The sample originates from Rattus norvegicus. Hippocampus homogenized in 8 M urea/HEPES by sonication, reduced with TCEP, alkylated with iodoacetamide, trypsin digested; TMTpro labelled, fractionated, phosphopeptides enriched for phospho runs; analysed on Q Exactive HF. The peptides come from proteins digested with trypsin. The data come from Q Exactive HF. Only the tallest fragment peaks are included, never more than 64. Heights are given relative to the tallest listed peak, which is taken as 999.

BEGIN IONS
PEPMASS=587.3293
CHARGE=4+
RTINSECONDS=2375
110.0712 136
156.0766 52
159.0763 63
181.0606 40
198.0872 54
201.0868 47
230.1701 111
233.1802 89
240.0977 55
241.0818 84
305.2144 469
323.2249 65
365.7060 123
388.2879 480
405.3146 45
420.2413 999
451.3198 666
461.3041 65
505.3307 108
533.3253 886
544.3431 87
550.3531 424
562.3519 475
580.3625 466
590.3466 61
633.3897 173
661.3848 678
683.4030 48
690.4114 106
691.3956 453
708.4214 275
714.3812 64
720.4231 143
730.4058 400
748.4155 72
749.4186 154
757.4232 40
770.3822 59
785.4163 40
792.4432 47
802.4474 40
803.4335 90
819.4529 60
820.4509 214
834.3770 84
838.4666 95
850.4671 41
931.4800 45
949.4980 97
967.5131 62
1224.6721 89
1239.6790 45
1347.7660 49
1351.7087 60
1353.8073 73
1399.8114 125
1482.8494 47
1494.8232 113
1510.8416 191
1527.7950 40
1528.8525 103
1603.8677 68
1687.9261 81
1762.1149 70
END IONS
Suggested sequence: (tmtpro)-DLQSAEK(tmtpro)EEQEK(tmtpro) (prob. 99%)
Molecular formula: C82[13C]21H171N19[15N]6O35
Calculated monoisotopic mass: 2345.2896 Da
Bond coverage: 8 of 11
Precursor neutral mass: 2345.288 Da
Order not shown by the fragments: E6-E9
Identified fragments: y1 at 451.3198; y2 at 580.3625; y3 at 708.4214; b1 at 420.2413; b2 at 533.3253; b3 at 661.3848; b4 at 748.4155; b5 at 819.4529; y2-H2O at 562.3519; y3-H2O at 690.4114; y3-NH3 at 691.3956; b4-H2O at 730.4058; a2 at 505.3307; a3 at 633.3897; a4 at 720.4231; int(SA) at 159.0763; int(AE) at 201.0868; whole tag at 305.2144